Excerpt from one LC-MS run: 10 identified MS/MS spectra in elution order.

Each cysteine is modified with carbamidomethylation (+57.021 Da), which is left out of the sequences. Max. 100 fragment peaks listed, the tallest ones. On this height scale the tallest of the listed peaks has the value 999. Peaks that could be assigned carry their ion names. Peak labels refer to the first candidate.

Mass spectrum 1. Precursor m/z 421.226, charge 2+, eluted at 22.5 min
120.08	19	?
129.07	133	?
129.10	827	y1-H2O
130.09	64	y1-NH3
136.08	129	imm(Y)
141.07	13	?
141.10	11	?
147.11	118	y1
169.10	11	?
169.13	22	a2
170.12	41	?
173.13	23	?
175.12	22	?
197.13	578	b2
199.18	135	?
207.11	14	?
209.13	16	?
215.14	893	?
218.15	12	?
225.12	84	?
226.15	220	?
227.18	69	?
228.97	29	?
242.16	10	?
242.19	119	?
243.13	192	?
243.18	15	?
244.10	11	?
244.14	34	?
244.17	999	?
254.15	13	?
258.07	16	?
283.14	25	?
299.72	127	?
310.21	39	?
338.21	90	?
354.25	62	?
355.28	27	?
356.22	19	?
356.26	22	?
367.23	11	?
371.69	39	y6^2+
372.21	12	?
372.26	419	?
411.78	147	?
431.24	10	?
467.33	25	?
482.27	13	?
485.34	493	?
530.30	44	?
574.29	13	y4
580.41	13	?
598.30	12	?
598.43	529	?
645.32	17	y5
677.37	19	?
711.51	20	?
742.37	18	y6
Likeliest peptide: VPAYYTK [0.90]

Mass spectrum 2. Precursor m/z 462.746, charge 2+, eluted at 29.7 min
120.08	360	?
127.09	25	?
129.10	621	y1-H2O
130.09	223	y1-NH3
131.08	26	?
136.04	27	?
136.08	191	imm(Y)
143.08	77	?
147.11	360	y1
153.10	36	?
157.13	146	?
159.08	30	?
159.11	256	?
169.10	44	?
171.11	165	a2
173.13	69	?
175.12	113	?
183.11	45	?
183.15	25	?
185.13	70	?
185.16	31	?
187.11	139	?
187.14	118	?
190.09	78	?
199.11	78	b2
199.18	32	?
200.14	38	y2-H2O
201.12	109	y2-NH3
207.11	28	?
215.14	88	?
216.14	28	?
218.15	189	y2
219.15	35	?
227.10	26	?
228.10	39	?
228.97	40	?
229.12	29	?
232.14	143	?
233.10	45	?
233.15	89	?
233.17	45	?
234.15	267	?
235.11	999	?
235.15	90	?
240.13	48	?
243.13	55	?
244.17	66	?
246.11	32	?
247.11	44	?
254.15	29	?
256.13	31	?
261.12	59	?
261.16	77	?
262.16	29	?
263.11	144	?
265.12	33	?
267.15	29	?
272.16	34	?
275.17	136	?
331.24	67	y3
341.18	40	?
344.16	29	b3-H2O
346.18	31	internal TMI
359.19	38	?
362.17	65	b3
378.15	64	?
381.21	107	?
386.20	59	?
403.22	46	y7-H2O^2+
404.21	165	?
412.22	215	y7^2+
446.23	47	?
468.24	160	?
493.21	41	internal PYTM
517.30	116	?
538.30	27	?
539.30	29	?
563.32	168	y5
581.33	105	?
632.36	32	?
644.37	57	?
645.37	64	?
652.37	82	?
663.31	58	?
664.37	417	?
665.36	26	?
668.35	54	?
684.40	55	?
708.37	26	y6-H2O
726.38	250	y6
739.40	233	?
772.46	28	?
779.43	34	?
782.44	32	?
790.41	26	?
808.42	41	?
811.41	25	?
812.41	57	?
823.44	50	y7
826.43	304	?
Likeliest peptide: TPYTMIAK [0.98]

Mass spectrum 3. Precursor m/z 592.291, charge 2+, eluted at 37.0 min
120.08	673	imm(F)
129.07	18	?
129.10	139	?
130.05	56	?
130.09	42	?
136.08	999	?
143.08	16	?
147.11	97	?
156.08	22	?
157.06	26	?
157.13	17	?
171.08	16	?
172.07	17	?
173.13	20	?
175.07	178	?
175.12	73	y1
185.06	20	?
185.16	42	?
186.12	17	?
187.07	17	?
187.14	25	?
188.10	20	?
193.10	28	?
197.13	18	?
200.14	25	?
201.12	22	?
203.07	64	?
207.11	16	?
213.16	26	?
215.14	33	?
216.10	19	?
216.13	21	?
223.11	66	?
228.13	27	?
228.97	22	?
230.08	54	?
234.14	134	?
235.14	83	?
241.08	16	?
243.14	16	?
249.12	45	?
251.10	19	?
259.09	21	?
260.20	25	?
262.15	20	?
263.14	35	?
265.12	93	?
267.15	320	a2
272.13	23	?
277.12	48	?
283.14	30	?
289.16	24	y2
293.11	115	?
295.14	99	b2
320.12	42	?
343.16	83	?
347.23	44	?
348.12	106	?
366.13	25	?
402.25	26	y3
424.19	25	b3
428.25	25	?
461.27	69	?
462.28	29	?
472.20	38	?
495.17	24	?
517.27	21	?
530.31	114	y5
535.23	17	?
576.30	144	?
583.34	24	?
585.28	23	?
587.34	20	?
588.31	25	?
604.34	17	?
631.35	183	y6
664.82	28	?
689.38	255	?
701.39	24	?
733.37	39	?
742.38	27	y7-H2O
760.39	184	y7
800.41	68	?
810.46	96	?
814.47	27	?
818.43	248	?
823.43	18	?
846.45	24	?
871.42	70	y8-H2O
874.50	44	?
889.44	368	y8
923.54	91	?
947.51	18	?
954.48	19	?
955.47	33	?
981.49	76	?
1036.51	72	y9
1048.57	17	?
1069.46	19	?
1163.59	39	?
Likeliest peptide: FFEETGAINR [0.99]

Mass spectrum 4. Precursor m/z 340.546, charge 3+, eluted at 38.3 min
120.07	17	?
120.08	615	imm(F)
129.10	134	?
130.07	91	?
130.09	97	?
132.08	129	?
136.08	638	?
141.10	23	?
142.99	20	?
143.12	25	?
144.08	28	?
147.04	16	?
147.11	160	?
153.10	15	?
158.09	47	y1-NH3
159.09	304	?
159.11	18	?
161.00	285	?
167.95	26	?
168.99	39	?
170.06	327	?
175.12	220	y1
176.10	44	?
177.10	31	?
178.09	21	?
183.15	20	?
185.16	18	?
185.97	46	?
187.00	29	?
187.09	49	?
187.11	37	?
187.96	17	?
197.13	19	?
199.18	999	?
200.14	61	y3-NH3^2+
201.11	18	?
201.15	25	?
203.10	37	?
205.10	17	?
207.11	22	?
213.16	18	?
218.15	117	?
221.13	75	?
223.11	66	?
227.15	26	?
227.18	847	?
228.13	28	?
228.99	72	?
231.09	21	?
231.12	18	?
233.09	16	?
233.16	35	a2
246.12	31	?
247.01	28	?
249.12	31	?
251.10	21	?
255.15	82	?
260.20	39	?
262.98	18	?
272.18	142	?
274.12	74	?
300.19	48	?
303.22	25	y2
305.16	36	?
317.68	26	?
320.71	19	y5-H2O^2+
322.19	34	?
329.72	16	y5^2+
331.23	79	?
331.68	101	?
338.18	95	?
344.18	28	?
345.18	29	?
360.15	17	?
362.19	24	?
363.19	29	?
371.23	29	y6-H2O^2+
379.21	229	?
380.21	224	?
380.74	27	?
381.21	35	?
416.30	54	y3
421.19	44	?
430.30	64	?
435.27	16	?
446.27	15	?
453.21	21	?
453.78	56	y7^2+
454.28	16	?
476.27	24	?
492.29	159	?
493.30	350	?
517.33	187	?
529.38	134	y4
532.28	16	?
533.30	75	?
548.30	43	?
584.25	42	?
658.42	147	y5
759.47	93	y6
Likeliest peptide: IFTELLKR [0.99]

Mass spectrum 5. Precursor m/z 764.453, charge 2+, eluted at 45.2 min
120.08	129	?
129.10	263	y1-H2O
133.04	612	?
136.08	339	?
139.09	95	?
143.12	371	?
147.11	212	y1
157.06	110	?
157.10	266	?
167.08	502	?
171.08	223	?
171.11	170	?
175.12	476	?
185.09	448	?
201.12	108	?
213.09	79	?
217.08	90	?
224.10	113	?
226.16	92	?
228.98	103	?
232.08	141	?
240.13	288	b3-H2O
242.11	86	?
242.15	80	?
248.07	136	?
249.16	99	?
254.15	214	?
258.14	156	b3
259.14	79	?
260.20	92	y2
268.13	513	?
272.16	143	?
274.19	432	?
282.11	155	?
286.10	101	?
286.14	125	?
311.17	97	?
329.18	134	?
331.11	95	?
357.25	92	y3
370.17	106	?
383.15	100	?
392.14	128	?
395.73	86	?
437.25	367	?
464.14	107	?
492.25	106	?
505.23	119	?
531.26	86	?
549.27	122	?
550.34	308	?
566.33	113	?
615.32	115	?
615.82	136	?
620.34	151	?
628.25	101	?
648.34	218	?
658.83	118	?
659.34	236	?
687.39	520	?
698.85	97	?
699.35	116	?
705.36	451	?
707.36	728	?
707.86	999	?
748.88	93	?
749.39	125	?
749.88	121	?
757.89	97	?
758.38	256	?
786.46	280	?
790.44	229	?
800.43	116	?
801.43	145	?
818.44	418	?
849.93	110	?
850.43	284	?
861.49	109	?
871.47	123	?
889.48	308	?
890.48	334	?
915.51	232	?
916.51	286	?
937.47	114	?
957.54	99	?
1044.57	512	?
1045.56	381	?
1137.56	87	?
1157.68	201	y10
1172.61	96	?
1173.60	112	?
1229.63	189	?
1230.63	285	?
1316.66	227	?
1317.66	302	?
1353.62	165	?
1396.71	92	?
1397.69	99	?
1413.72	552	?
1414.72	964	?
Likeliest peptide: VSALLSEELKTPIK [0.90]

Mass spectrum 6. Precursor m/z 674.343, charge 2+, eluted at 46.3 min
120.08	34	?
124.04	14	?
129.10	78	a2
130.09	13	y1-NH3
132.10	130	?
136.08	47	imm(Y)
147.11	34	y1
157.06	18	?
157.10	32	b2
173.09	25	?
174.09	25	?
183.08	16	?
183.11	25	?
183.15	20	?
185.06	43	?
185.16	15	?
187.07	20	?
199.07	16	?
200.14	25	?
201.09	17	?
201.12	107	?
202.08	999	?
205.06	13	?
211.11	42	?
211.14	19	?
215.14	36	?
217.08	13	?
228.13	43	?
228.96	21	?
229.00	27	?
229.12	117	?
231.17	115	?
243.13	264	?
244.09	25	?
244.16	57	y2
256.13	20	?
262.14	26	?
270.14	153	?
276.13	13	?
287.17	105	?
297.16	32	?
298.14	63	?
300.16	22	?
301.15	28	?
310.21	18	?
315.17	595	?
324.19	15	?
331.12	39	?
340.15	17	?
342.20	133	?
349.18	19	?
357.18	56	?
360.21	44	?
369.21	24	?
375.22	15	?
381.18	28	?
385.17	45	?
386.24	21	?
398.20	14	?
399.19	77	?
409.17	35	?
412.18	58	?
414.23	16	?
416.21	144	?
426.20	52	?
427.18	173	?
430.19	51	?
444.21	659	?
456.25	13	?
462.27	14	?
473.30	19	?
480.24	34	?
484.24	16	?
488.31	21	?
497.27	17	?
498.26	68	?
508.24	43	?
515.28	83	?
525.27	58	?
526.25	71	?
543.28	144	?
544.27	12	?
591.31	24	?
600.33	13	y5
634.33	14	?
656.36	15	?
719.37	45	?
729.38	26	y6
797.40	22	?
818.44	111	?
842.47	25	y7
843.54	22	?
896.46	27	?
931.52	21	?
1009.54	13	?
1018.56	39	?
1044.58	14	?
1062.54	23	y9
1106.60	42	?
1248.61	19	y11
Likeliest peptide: VGEGYLENELPK [0.90]

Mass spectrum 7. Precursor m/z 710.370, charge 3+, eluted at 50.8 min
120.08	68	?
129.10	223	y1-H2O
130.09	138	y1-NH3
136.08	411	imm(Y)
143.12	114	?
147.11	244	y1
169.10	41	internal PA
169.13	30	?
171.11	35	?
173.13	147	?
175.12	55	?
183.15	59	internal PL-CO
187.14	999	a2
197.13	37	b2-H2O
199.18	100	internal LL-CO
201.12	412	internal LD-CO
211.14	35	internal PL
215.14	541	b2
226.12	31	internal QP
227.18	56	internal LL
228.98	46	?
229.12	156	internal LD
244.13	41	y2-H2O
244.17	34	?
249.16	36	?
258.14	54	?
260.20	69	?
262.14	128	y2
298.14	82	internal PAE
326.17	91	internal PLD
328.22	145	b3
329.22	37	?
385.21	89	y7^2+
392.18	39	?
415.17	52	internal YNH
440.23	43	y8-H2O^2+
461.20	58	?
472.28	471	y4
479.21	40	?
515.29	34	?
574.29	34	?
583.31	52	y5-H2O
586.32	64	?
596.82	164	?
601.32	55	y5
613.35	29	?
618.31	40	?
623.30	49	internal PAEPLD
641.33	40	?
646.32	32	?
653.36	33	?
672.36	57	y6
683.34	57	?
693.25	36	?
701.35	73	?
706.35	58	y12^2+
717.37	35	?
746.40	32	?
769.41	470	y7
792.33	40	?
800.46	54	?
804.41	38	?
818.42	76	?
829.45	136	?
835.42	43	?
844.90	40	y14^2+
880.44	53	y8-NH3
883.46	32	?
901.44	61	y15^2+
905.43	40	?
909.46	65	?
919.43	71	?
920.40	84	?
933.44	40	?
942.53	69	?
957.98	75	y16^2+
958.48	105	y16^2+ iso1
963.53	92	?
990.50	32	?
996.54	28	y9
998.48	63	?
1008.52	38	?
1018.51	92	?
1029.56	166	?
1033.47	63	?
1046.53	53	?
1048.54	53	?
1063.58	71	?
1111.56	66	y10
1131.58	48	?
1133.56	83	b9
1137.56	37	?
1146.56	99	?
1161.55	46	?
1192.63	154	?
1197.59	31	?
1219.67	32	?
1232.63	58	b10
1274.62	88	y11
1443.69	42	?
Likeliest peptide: TLLIYNHYDVQPAEPLDK [0.99]
Probably mixed in: EINASMGYQEVYTSHVFR [z=3] - 175.12 = y1; 746.40 = y6; 909.46 = y7; 1008.52 = y8; 1137.56 = y9

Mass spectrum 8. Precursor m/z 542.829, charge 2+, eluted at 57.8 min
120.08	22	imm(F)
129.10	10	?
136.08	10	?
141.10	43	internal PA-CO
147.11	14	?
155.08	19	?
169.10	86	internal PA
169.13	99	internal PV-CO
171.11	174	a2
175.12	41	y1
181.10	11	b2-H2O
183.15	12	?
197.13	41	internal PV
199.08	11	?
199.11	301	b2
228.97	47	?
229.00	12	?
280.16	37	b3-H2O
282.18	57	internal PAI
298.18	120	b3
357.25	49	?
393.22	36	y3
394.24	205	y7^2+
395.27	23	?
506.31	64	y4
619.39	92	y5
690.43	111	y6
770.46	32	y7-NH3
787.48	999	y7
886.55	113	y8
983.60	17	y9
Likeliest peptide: TPVPAILFAR [0.99]

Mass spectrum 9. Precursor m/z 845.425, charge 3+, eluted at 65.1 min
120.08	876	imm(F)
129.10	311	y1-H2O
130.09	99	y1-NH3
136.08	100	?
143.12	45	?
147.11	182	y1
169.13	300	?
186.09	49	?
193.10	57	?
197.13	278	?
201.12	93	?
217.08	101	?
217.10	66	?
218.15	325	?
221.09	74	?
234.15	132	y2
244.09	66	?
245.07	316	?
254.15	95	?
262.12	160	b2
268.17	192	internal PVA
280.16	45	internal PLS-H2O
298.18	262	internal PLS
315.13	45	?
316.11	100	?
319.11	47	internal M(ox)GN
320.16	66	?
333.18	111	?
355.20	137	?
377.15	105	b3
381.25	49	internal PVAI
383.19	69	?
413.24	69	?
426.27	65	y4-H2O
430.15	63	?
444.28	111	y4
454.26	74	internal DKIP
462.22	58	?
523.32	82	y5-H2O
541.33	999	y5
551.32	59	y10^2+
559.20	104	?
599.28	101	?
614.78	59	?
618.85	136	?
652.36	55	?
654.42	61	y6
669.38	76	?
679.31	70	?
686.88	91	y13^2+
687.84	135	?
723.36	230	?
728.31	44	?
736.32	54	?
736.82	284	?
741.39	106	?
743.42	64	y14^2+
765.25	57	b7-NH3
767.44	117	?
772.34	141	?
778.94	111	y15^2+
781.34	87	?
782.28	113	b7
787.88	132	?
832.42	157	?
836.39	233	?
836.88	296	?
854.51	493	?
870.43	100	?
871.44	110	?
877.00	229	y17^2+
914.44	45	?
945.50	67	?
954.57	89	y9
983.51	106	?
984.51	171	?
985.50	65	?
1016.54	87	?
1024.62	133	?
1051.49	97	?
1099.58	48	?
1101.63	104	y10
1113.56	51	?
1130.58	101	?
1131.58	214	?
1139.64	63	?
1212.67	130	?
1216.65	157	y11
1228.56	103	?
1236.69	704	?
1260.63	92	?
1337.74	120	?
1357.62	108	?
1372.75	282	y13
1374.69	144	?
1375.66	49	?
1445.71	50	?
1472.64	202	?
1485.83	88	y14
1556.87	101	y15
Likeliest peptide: FNDSM(ox)GNPVAIGVDFGDKIPPLSK [0.99]

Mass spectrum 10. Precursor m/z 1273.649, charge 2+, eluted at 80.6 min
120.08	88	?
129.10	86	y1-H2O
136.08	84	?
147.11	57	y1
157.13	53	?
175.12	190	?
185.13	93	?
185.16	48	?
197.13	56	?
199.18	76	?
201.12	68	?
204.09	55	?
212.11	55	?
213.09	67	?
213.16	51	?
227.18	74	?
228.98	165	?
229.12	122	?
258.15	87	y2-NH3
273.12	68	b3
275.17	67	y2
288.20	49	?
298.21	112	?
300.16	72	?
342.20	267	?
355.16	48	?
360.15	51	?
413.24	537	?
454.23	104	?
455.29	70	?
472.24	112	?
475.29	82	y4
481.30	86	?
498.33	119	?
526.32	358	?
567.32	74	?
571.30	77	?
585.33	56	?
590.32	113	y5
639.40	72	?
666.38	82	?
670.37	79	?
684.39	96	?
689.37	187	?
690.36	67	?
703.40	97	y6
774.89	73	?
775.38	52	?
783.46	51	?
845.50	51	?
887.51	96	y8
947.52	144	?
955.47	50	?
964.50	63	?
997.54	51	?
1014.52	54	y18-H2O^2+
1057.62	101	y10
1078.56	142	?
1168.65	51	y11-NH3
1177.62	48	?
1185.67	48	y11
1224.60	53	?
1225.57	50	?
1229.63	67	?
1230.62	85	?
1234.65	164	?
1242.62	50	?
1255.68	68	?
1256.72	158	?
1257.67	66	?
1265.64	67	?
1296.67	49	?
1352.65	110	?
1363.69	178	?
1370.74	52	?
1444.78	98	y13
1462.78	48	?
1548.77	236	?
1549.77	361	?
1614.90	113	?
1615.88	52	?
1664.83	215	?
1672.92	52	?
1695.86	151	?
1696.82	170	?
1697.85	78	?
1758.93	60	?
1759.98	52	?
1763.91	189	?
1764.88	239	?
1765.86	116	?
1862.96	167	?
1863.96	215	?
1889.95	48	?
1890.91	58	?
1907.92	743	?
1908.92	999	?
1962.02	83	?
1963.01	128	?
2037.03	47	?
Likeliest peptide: SGQLDNLM(ox)NLMQQGLALLDTVQK [0.85]

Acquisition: The sample: organism: Metallosphaera javensis and Candidatus Micrarchaeota ARM-1; material: whole cells; treatment: co-culture with symbiont ARM-1. Peptides were produced with trypsin as the protease. Fragmentation by HCD; spectra measured on Orbitrap Exploris 480.